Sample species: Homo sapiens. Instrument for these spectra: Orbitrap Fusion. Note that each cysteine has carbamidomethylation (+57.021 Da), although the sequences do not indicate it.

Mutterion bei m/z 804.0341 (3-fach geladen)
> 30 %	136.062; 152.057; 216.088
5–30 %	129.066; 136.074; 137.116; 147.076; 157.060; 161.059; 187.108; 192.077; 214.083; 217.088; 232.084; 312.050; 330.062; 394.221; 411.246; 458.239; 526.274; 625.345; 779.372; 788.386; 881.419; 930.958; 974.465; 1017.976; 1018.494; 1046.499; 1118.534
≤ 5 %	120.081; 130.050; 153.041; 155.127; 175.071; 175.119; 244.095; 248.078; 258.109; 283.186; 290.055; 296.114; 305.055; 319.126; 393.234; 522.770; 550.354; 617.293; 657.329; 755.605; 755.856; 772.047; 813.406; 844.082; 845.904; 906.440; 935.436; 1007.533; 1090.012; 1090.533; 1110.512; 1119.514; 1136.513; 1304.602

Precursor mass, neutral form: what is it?
The value is 2409.080 Da, the product of (m/z − 1.00728) and 3.

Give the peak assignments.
{"155.127": "y1 +K[Label:13C(6)15N(2)]", "283.186": "y2 +Q", "411.246": "y3 +Q", "526.274": "y4 +D", "625.345": "y5 +V", "788.386": "y12++", "845.904": "y13++ +D", "881.419": "y14++ +A", "930.958": "y15++ +V", "974.465": "y16++ +S", "1017.976": "y17++ +S", "1046.499": "y18++ +G", "1090.012": "y19++ +S", "1118.534": "y20++ +G", "175.071": "b2 +SS", "319.126": "b4 +GS", "137.116": "y1-H2O", "393.234": "y3-H2O", "394.221": "y3-NH3", "779.372": "y12-H2O++", "157.060": "b2-H2O", "214.083": "b3-H2O", "147.076": "a2", "136.074": "imm(Y)", "1018.494": "y17++ iso1"}

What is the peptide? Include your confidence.
SSGSGSSVADER[Label:13C(6)15N(4)]VDY[Phospho]VVVDQQK[Label:13C(6)15N(2)]
Assignment confidence: 0.99

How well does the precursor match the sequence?
A theoretical m/z of 804.0345 puts the error at -0.5 ppm.

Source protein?
GRB2-associated-binding protein 1 (GAB1, Q13480), residues 645 to 666.